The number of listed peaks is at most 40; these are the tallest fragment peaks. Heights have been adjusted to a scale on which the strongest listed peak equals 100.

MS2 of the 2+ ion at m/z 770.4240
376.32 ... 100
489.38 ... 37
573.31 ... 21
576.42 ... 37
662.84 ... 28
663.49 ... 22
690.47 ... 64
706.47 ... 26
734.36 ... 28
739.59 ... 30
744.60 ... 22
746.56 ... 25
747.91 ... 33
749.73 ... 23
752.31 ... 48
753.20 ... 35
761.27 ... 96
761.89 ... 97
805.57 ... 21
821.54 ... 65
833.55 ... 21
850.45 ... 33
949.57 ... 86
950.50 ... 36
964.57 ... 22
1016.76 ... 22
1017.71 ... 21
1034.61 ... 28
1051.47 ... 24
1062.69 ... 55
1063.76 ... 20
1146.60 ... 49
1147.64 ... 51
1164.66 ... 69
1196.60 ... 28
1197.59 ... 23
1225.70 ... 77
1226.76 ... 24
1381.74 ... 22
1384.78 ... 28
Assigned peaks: 376.32 is y1 +K[TMT6plex]; 489.38 is y2 +L; 576.42 is y3 +S; 690.47 is y4 +N; 821.54 is y5 +M; 949.57 is y6 +Q; 1062.69 is y7 +L; 1225.70 is y8 +Y; 850.45 is b7; 964.57 is b8 +N; 1051.47 is b9 +S; 1164.66 is b10 +L; 573.31 is b5-H2O; 1146.60 is b10-H2O; 761.89 is prec-H2O^2; 950.50 is y6 M+1; 1063.76 is y7 M+1; 1226.76 is y8 M+1
Suggested sequence: NSLYLQMNSLK[TMT6plex] (prob. 0.99)
Matched intensity: 57%; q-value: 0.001; Source protein: Immunoglobulin heavy variable 3-72 (IGHV3-72, A0A0B4J1Y9); Neutral mass: 1538.833 Da; Residues whose order the peaks leave open: N1-L3

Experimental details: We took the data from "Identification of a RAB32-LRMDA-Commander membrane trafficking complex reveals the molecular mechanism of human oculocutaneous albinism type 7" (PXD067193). Sample species: Homo sapiens. For digestion, trypsin was used. The data were collected using CID fragmentation. Expect fragment mass errors of up to 0.5 m/z.